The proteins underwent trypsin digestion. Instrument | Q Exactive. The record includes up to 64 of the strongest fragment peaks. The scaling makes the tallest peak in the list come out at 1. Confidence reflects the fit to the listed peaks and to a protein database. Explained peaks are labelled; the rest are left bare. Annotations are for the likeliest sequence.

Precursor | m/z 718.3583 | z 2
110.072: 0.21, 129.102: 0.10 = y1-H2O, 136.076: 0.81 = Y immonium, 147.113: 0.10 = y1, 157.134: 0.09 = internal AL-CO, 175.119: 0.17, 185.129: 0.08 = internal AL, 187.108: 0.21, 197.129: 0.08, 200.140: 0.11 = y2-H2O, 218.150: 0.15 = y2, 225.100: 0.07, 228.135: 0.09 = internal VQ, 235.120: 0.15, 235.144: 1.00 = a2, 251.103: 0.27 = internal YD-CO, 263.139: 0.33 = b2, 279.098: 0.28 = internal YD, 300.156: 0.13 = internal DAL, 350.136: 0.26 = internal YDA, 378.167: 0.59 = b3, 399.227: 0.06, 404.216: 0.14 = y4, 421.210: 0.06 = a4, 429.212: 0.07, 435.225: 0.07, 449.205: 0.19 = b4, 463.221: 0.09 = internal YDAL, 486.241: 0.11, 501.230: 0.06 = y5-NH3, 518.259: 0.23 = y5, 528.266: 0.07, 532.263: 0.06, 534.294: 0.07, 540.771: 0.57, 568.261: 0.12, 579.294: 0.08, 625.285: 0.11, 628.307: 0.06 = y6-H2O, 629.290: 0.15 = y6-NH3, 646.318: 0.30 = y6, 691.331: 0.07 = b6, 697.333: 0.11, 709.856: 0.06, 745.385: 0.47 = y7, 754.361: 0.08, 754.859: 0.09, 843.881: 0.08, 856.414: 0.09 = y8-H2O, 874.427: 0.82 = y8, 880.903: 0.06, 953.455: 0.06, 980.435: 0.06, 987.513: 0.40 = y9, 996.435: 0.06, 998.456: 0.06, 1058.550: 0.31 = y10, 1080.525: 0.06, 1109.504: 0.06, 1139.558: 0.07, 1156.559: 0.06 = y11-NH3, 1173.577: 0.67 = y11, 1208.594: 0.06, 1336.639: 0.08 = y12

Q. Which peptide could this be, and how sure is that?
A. VYDALEVQNGEAK (prob. 99%)

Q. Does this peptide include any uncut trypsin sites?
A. The peptide contains none.

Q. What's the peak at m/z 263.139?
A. m/z 263.139 corresponds to b2, i.e. the first 2 residues (VY), charge 1+.

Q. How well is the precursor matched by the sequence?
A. That is an error of +2.1 ppm, since the calculated m/z is 718.3568.

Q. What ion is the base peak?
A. The ion at m/z 235.144 is a2, corresponding to the first 2 residues (VY), charge 1+, minus CO.